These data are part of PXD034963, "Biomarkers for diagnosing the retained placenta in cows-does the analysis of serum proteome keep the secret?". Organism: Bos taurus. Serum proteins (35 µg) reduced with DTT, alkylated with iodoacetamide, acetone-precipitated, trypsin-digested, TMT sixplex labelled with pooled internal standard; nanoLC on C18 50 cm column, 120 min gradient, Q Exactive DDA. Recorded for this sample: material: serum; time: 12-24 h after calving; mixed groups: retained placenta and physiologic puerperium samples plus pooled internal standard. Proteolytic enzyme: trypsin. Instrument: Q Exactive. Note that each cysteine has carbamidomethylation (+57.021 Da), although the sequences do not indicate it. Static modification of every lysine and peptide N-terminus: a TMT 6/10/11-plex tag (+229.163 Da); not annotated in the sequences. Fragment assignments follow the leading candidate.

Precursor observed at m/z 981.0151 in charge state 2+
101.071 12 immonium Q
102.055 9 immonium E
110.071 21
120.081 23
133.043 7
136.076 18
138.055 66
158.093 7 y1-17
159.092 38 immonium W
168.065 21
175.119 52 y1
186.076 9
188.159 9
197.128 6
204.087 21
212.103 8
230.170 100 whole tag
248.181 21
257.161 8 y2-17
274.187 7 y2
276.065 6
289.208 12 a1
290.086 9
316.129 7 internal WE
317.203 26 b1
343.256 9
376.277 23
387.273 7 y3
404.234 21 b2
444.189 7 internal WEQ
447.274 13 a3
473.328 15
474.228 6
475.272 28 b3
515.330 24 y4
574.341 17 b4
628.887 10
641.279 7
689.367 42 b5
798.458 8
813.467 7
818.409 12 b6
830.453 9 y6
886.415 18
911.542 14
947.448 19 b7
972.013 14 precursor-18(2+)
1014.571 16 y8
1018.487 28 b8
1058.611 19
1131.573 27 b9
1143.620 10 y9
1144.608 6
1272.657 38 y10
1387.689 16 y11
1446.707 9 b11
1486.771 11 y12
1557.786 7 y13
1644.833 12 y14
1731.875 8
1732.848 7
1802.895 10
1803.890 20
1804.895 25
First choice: SSAVDEEALWEQLVR
Confidence in the match: 99%
Also possible: none found
Chemical formula: C83[13C]4H138N21[15N]O29 | Backbone bonds with an ion: 13 of 14 | Measured neutral mass: 1960.016 Da | Order not fixed by the main ion series: W10-E11